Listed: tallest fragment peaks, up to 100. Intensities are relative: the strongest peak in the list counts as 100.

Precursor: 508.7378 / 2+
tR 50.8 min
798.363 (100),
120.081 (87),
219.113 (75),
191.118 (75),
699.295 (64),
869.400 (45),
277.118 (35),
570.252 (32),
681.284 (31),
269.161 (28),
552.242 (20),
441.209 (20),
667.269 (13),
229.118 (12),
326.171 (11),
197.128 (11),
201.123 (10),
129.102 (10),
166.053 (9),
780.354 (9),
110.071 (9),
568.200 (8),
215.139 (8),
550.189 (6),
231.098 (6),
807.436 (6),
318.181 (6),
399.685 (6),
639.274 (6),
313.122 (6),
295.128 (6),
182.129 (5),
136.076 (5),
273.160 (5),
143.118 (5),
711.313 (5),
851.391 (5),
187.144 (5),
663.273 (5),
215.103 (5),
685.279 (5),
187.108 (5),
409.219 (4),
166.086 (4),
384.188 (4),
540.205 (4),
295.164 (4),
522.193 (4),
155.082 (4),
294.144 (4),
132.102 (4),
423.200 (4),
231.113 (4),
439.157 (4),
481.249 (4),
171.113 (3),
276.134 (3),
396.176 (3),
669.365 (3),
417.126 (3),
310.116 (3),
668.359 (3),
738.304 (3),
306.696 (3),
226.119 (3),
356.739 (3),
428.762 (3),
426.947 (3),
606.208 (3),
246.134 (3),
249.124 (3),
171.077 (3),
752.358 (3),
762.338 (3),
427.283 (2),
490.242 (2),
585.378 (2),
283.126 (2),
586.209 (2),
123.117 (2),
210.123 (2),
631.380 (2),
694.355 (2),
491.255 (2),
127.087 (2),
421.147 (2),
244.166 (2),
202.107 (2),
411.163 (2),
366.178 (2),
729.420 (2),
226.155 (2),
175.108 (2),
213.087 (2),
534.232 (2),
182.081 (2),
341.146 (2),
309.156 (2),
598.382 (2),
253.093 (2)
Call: FAVEEGDHL (almost certain)
Formula: C45H65N11O16
Calculated monoisotopic mass: 1015.4611 Da
Cleavages seen: 8 of 8
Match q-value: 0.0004
Source protein: Probable ATP-dependent RNA helicase DHX35 (DHX35, Q9H5Z1)
Taxon: Homo sapiens
Precursor neutral mass: 1015.461 Da
Order taken from the database: none
Fragment assignments: y1 = 132.102, y2 = 269.161, y3 = 384.188, y4 = 441.209, y5 = 570.252, y6 = 699.295, y7 = 798.363, y7²⁺ = 399.685, y8 = 869.400, b2 = 219.113, b3 = 318.181, y3-H2O = 366.178, y4-H2O = 423.200, y5-H2O = 552.242, y6-H2O = 681.284, y6-H2O²⁺ = 341.146, y7-H2O = 780.354, y8-H2O = 851.391, a2 = 191.118, int AV-CO = 143.118, int AV = 171.113, int VE-CO = 201.123, int VE = 229.118, int DH = 253.093, int GDH = 310.116, int EGDH = 439.157, immonium H = 110.071, immonium F = 120.081

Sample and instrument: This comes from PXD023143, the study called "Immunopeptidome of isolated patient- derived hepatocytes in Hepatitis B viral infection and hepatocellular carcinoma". The sample was obtained from Homo sapiens. The sample: extract: HLA-I bound peptides (immunoprecipitation). The peptides were measured without protease digestion. Measured on Orbitrap Fusion Lumos (HCD).